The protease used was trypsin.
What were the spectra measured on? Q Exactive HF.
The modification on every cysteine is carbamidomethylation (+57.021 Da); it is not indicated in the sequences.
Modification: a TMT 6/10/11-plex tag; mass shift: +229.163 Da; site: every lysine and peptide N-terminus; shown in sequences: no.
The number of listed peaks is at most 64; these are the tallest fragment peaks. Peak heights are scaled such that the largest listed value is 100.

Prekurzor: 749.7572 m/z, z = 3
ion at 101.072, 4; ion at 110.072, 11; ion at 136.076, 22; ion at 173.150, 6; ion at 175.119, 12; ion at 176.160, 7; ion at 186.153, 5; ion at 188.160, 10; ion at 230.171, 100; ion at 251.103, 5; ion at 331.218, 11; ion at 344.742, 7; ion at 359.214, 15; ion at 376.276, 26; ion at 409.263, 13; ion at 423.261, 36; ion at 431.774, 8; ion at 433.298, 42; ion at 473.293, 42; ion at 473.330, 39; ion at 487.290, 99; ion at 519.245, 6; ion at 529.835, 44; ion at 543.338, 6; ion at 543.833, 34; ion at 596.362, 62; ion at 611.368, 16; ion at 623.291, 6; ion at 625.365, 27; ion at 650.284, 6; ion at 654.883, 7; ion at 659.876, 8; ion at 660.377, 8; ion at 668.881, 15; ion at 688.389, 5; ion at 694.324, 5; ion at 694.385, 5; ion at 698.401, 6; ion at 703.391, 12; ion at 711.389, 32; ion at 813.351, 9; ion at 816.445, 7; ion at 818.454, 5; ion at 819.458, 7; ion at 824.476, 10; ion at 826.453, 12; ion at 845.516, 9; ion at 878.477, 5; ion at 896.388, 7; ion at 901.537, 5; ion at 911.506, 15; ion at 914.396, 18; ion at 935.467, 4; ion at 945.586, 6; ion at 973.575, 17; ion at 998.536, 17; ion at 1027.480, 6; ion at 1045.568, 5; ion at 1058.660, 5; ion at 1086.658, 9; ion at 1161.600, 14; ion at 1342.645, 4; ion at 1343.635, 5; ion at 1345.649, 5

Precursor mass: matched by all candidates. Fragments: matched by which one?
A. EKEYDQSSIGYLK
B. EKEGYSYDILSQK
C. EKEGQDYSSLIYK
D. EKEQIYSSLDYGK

D, EKEQIYSSLDYGK.

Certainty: 99%
Interpreted peaks: 376.276 is y1 | 433.298 is y2 | 596.362 is y3 | 711.389 is y4 | 824.476 is y5 | 911.506 is y6 | 998.536 is y7 | 1161.600 is y8 | 359.214 is b1 | 845.516 is b3 | 423.261 is b3²⁺ | 973.575 is b4 | 487.290 is b4²⁺ | 1086.658 is b5 | 543.833 is b5²⁺ | 625.365 is b6²⁺ | 668.881 is b7²⁺ | 826.453 is b10²⁺ | 659.876 is b7-H2O²⁺ | 703.391 is b8-H2O²⁺ | 331.218 is a1 | 1058.660 is a5 | 251.103 is internal-YS | 101.072 is Q immonium | 136.076 is Y immonium | 230.171 is tag ion | 660.377 is b7-H2O²⁺ M+1
Probably co-isolated: ECMYTIPK, charge 2, m/z 750.41; its peaks: 473.330 is y2 | 519.245 is b2 | 650.284 is b3 | 813.351 is b4 | 914.396 is b5 | 1027.480 is b6